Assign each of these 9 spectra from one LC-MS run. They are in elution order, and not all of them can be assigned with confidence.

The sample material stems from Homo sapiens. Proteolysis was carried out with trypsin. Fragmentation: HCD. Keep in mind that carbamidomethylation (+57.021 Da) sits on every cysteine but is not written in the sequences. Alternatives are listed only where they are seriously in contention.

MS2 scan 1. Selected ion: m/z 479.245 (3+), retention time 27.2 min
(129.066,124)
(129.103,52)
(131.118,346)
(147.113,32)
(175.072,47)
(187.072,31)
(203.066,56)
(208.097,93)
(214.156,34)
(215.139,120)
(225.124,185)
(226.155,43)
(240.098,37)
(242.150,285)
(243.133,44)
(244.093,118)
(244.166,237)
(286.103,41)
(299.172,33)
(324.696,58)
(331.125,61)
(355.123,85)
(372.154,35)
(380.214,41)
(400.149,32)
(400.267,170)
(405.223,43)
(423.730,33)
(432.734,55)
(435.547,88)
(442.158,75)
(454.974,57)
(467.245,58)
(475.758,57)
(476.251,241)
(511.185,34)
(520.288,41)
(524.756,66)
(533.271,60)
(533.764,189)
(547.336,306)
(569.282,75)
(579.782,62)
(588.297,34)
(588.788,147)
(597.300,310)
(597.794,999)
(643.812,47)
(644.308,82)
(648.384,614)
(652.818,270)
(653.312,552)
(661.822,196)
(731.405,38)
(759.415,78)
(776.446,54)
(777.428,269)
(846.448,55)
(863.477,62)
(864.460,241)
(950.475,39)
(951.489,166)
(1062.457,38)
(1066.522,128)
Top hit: LQGADSSQ(+0.98)TFRPK - confident, 99%
Labelled peaks: y1+ +K (147.113); y2+ +P (244.166); y3+ +R (400.267); y4+ +F (547.336); y5+ +T (648.384); y5++ (324.696); y6+ +Q(+0.98) (777.428); y7+ +S (864.460); y7++ (432.734); y8+ +S (951.489); y8++ (476.251); y9+ +D (1066.522); y9++ (533.764); y10++ +A (569.282); y11++ +G (597.794); y12++ +Q (661.822); b2+ +LQ (242.150); b3+ +G (299.172); y1-H2O+ (129.103); y2-H2O+ (226.155); y6-H2O+ (759.415); y6-H2O++ (380.214); y7-H2O+ (846.448); y7-H2O++ (423.730); y8-H2O++ (467.245); y9-H2O++ (524.756); y11-H2O++ (588.788); y12-H2O++ (652.818); y12-NH3++ (653.312); b2-NH3+ (225.124); a2+ (214.156); GA internal (129.066); SS internal (175.072); AD internal (187.072); DS internal (203.066); GAD internal (244.093); GADS internal (331.125); QGAD internal (372.154); TFR internal (405.223)

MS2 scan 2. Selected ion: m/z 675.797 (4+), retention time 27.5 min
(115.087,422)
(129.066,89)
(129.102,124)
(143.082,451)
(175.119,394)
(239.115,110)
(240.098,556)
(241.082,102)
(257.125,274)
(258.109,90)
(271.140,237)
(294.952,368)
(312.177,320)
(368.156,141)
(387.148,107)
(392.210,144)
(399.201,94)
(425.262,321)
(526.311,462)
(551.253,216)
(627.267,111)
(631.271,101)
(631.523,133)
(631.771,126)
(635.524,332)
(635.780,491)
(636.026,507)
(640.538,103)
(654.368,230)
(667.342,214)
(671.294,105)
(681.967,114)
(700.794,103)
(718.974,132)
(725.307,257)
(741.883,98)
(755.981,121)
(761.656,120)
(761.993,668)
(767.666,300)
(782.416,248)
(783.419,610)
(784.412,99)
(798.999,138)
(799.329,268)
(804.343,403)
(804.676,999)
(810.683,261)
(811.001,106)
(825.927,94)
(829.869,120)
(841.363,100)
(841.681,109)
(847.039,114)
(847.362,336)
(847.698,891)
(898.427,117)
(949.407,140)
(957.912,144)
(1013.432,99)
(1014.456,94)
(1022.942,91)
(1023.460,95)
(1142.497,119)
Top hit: AAQQQEEQEEKEEEDDEQTLHR at M+1 - likely, 65%; or AAQQQ(+0.98)EEQEEKEEEDDEQTLHR - unlikely, 10%; or AAQQQEEQ(+0.98)EEKEEEDDEQTLHR - unlikely, 10%
Labelled peaks (first sequence): y1+ +R (175.119); y2+ +H (312.177); y3+ +L (425.262); y4+ +T (526.311); y5+ +Q (654.368); y6+ +E (783.419); y6++ (392.210); y7+ +D (898.427); y9+ +ED (1142.497); y11++ +EE (700.794); y15++ (957.912); y16+++ +E (681.967); y18+++ +QE (767.666); b2+ +AA (143.082); b3+ +Q (271.140); b4+ +Q (399.201); y10-H2O++ (627.267); y15-NH3++ (949.407); y16-H2O++ (1013.432); a2+ (115.087); parent-NH3++++ (671.294)

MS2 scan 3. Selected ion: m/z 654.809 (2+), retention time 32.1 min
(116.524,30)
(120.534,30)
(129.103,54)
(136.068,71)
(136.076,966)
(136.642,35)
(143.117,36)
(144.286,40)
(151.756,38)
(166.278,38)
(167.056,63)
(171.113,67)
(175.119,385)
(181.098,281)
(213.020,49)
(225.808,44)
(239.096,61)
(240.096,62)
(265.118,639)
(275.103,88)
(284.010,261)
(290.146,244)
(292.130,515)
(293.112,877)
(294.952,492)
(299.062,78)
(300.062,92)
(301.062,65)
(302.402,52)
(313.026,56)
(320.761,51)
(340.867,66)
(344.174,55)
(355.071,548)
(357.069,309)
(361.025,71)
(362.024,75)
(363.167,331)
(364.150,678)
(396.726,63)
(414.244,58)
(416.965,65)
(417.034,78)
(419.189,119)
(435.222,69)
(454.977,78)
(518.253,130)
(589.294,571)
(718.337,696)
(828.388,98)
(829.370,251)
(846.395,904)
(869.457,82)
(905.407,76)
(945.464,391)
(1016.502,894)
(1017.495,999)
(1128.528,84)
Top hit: YQ(+0.98)AVQEAVEDR - confident, 98%
Labelled peaks: y1+ +R (175.119); y2+ +D (290.146); y3+ +E (419.189); y4+ +V (518.253); y5+ +A (589.294); y6+ +E (718.337); y7+ +Q (846.395); y8+ +V (945.464); y9+ +A (1016.502); b2+ +YQ(+0.98) (293.112); b3+ +A (364.150); y7-H2O+ (828.388); y7-NH3+ (829.370); b2-H2O+ (275.103); a2+ (265.118); AV-CO internal (143.117); AV internal (171.113); imm(Y) (136.076)

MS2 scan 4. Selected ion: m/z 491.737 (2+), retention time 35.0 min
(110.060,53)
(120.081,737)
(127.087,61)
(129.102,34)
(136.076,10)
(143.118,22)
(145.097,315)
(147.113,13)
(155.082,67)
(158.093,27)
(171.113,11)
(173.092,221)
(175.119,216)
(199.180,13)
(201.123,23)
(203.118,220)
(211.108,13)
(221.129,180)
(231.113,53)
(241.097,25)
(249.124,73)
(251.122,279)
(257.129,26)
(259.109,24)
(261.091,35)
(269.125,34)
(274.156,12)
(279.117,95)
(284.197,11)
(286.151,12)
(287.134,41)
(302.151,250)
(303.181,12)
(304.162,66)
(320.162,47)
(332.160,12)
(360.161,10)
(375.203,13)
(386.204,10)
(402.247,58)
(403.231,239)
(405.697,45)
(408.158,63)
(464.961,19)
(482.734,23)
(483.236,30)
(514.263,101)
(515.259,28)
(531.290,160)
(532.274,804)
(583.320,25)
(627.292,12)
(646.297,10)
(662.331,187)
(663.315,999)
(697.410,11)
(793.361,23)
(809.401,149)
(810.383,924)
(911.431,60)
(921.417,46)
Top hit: ATFMEVQ(+0.98)R - confident, 99%
Labelled peaks: y1+ +R (175.119); y2+ +Q(+0.98) (304.162); y3+ +V (403.231); y4+ +E (532.274); y5+ +M (663.315); y5++ (332.160); y6+ +F (810.383); y6++ (405.697); y7+ +T (911.431); b2+ +AT (173.092); b3+ +F (320.162); y1-NH3+ (158.093); y2-H2O+ (286.151); y2-NH3+ (287.134); y3-NH3+ (386.204); y4-H2O+ (514.263); y6-NH3+ (793.361); b2-H2O+ (155.082); b3-H2O+ (302.151); a2+ (145.097); parent-H2O++ (482.734); TF-CO internal (221.129); TF-H2O internal (231.113); TF internal (249.124); FM-CO internal (251.122); ME internal (261.091); FM internal (279.117); MEV internal (360.161); FME internal (408.158); imm(F) (120.081)

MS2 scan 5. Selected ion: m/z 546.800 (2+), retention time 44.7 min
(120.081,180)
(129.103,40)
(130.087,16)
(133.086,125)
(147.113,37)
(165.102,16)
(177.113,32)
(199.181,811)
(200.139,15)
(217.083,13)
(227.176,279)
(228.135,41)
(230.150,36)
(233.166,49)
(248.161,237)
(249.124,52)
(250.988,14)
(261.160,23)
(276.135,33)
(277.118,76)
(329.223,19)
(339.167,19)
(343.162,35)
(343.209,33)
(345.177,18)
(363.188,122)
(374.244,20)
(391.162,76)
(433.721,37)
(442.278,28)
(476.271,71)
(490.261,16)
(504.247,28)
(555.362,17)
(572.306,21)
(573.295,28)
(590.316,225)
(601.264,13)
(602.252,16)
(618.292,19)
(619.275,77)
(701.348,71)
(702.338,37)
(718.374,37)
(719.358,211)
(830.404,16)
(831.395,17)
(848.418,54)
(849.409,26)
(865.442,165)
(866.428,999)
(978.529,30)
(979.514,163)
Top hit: LLFQ(+0.98)NLDTK - confident, 98%
Labelled peaks: y1+ +K (147.113); y2+ +T (248.161); y3+ +D (363.188); y4+ +L (476.271); y5+ +N (590.316); y6+ +Q(+0.98) (719.358); y7+ +F (866.428); y7++ (433.721); y8+ +L (979.514); y8++ (490.261); b2+ +LL (227.176); b3+ +F (374.244); y1-H2O+ (129.103); y1-NH3+ (130.087); y2-H2O+ (230.150); y3-H2O+ (345.177); y5-H2O+ (572.306); y6-H2O+ (701.348); y6-NH3+ (702.338); y7-H2O+ (848.418); a2+ (199.181); NL-CO internal (200.139); DT internal (217.083); NL internal (228.135); LF-CO internal (233.166); FQ(+0.98)-CO internal (249.124); LF internal (261.160); FQ(+0.98) internal (277.118); NLD internal (343.162); FQ(+0.98)N internal (391.162); LFQ(+0.98)N internal (504.247); imm(F) (120.081)

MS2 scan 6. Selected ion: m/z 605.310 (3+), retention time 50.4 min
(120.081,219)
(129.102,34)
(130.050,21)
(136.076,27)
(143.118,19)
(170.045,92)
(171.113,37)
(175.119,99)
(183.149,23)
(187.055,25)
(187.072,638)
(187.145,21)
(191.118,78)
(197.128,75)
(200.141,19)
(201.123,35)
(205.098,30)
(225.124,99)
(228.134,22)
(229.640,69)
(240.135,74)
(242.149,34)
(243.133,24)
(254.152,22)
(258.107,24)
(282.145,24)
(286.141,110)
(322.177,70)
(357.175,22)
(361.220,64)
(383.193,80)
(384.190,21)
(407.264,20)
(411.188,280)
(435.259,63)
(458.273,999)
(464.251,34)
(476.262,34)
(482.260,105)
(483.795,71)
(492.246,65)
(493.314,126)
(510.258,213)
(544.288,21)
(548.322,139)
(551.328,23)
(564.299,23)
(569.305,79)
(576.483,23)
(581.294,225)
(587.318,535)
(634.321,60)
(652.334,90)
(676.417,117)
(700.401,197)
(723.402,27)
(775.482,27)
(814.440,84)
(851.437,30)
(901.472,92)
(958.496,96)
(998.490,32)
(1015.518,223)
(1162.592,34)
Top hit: (-17.03)-QLGEVAAFGGSNIEPSVR - confident, 99%
Labelled peaks: y1+ +R (175.119); y3+ +SV (361.220); y4+ +P (458.273); y4++ (229.640); y5+ +E (587.318); y6+ +I (700.401); y7+ +N (814.440); y8+ +S (901.472); y9+ +G (958.496); y10+ +G (1015.518); y11+ +F (1162.592); b2+ +(-17.03)-QL (225.124); b3+ +G (282.145); b4+ +E (411.188); b5+ +V (510.258); b6+ +A (581.294); b7+ +A (652.334); y5-H2O+ (569.305); y10-NH3+ (998.490); b5-H2O+ (492.246); b7-H2O+ (634.321); a2+ (197.128); a3+ (254.152); a4+ (383.193); a5+ (482.260); LG-CO internal (143.118); LG internal (171.113); GE internal (187.072); NI-CO internal (200.141); FG internal (205.098); NI internal (228.134); VAA internal (242.149); IE internal (243.133); GEV internal (286.141); NIE internal (357.175); imm(F) (120.081)

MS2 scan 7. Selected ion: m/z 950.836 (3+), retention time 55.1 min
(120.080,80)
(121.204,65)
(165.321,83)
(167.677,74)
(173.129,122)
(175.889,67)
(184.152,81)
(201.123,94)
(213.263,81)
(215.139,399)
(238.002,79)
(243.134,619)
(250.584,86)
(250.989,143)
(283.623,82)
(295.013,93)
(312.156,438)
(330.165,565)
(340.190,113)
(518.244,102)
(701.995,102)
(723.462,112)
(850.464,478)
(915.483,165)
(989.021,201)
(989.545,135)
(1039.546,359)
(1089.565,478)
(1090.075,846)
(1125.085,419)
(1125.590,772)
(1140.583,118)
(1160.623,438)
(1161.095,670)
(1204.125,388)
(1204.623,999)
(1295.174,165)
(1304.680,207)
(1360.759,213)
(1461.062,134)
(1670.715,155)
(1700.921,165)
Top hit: LESLSAATTFEPLEPVKDTDIQ(+0.98)GFLK - likely, 70%; or LESLSAATTFEPLEPVKDTDIQGFLK at M+1 - unlikely, 20%
Labelled peaks (first sequence): y15+ (1700.921); y16++ +E (915.483); y17++ +F (989.021); y18++ +T (1039.546); y19++ +T (1090.075); y20++ +A (1125.590); y21++ +A (1161.095); y22++ +S (1204.623); y24++ +SL (1304.680); b2+ +LE (243.134); b3+ +S (330.165); b3-H2O+ (312.156); a2+ (215.139); SL-CO internal (173.129); SL internal (201.123); EPL internal (340.190); imm(F) (120.080)

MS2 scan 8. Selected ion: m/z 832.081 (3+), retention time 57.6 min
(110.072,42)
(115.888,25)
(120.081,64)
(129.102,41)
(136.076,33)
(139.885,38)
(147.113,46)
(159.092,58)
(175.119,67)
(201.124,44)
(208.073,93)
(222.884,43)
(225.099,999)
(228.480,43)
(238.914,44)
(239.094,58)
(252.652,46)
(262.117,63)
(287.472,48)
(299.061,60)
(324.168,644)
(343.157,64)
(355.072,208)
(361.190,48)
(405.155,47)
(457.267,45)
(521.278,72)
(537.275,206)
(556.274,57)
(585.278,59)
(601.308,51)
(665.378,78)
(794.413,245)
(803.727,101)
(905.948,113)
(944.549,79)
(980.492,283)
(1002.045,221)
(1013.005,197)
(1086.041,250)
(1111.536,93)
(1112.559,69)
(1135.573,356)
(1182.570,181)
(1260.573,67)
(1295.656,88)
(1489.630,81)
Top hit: SHVFNVELGSELAMWEKSFQR - confident, 99%
Labelled peaks: y1+ +R (175.119); y4+ +SFQ (537.275); y5+ +K (665.378); y6+ +E (794.413); y7+ +W (980.492); y8+ +M (1111.536); y8++ (556.274); y9+ +A (1182.570); y10+ +L (1295.656); y15++ (905.948); y18++ +FNV (1086.041); y19++ +V (1135.573); b2+ +SH (225.099); b3+ +V (324.168); b5+ +FN (585.278); FN internal (262.117); VFN internal (361.190); imm(H) (110.072); imm(F) (120.081); imm(W) (159.092)

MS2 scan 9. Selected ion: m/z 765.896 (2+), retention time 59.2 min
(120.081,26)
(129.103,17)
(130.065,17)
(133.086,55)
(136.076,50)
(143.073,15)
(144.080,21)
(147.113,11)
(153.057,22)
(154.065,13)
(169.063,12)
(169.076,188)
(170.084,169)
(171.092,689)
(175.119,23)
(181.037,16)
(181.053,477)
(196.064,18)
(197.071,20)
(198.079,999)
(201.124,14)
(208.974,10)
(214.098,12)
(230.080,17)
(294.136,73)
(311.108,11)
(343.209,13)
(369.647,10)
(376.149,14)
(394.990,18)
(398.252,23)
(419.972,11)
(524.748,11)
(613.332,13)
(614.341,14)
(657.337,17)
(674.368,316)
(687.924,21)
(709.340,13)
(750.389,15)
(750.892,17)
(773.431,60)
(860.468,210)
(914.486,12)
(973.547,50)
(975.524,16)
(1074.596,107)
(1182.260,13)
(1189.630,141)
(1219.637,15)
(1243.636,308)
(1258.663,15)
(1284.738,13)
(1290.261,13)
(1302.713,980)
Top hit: (+42.01)-WLDTLSVPLSMAR - probable, 90%
Labelled peaks: y1+ +R (175.119); y6+ (674.368); y7+ +V (773.431); y8+ +S (860.468); y9+ +L (973.547); y10+ +T (1074.596); y11+ +D (1189.630); y12+ +L (1302.713); y6-NH3+ (657.337)